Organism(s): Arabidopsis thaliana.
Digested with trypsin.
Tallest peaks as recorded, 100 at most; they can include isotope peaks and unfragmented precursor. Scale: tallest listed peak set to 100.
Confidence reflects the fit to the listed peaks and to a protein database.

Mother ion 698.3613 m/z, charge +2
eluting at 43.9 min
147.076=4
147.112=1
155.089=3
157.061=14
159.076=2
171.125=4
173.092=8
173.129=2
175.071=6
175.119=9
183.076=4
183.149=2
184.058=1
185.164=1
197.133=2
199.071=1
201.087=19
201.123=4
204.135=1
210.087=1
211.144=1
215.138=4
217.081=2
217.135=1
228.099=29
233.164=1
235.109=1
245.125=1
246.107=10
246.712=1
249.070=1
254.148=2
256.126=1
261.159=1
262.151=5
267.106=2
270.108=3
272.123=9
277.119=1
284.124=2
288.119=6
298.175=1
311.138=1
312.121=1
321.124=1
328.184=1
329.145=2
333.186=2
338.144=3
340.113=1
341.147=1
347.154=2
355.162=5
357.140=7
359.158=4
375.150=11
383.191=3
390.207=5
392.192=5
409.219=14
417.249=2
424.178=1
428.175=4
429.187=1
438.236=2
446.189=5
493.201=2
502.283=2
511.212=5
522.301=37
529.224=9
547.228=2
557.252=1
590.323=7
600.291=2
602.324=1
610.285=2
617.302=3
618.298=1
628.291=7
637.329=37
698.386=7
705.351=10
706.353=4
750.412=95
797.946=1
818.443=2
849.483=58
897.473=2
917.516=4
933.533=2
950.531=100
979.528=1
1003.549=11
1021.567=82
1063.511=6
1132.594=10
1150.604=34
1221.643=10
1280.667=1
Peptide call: SSAEATVIDIFSR - 99%
Share of listed intensity explained: 84%; Cleavages seen: 11 of 12; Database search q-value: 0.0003; Measured neutral mass: 1394.708 Da
Marked peaks:
m/z 147.076: a2
m/z 157.061: b2-H2O
m/z 159.076: int SA
m/z 173.092: int AT
m/z 173.129: int TV-CO
m/z 175.071: b2
m/z 175.119: y1
m/z 183.076: int AE-H2O
m/z 201.087: int AE
m/z 201.123: int TV
m/z 228.099: b3-H2O
m/z 233.164: int IF-CO
m/z 235.109: int FS
m/z 245.125: y2-NH3
m/z 246.107: b3
m/z 261.159: int IF
m/z 262.151: y2
m/z 270.108: int SAE-H2O
m/z 272.123: int AEA
m/z 288.119: int SAE
m/z 328.184: int VID
m/z 347.154: a4
m/z 357.140: b4-H2O
m/z 359.158: int SAEA
m/z 375.150: b4
m/z 392.192: y3-NH3
m/z 409.219: y3
m/z 428.175: b5-H2O
m/z 446.189: b5
m/z 502.283: y9-H2O 2+
m/z 522.301: y4
m/z 529.224: b6-H2O
m/z 547.228: b6
m/z 602.324: y11-H2O 2+
m/z 628.291: b7-H2O
m/z 637.329: y5
m/z 750.412: y6
m/z 849.483: y7
m/z 950.531: y8
m/z 1003.549: y9-H2O
m/z 1021.567: y9
m/z 1132.594: y10-H2O
m/z 1150.604: y10
m/z 1221.643: y11